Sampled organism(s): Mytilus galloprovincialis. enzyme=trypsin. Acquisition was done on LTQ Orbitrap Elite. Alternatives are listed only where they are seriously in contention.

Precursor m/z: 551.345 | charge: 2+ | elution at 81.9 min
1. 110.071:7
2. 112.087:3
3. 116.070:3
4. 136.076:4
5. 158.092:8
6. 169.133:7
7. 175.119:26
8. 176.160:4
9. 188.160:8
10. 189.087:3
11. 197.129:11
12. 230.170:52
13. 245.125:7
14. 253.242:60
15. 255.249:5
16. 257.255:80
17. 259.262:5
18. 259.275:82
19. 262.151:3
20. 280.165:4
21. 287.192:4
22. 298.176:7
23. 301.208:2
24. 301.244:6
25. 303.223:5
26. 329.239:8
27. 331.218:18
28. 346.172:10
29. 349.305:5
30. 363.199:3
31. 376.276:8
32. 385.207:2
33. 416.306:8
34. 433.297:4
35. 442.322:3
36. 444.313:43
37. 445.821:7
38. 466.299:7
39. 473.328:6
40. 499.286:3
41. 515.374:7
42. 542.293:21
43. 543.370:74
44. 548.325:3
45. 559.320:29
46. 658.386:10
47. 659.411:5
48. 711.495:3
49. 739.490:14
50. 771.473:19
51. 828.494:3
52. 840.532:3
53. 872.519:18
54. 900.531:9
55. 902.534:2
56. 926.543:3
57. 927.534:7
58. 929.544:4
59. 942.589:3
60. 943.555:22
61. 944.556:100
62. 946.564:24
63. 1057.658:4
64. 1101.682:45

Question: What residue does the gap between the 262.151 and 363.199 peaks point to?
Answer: The residue matching the gap of 101.048 is threonine (T), residue mass 101.048.

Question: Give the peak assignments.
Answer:
175.119	y1 +R
262.151	y2 +S
363.199	y3 +T
559.320	y5 +PV
280.165	y5++
658.386	y6 +V
771.473	y7 +I
331.218	b1 +(tmt)-T
543.370	b3 +IV
739.490	b5 +PV
840.532	b6 +T
158.092	y1-NH3
245.125	y2-NH3
346.172	y3-NH3
542.293	y5-NH3
303.223	a1
416.306	a2
515.374	a3
711.495	a5
1101.682	p
298.176	int. PVT
385.207	int. PVTS
112.087	R-NH3 immonium
230.170	tag ion

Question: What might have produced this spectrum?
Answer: (tmt)-TIVPVTSR
Estimated confidence: 99%